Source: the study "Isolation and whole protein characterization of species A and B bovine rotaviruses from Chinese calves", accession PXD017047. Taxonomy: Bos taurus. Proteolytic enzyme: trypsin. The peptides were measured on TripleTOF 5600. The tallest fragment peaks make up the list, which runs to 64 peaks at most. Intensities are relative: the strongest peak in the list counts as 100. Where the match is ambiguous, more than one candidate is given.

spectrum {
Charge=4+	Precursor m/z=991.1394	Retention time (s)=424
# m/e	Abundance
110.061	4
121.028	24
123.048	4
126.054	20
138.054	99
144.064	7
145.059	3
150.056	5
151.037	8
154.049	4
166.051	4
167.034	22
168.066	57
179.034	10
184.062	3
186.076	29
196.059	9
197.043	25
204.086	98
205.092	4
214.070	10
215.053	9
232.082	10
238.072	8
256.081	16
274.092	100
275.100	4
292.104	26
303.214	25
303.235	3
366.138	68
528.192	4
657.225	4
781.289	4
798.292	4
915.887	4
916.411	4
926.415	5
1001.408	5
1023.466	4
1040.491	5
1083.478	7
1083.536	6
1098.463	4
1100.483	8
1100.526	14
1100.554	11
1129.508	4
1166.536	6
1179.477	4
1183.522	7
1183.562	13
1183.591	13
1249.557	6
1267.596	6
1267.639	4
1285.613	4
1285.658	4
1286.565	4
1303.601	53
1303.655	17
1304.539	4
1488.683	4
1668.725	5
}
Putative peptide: N(+2861.00)ATQHMDKR 0.90
Modified residues: an N-glycan of composition HexNAc5Hex6NeuAc3 on N1
Formula: C152H249N25O94S
Monoisotopic mass: 3960.5193 Da
Precursor error: +2.3 ppm
Bond coverage: 2 of 8
Organism: Bos taurus
What each peak is:
138.05  ox HexNAc fragment
144.06  ox HexNAc fragment
168.07  ox HexNAc-2H2O
186.08  ox HexNAc-H2O
204.09  ox HexNAc
274.09  ox NeuAc-H2O
292.10  ox NeuAc
303.21  y2+
366.14  ox HexHexNAc
528.19  ox Hex2HexNAc
657.23  ox HexHexNAcNeuAc
781.29  b7-NH3+
915.89  Y4++
926.42  b8+
1100.53  Y0+
1303.60  Y1+
1668.73  Y3+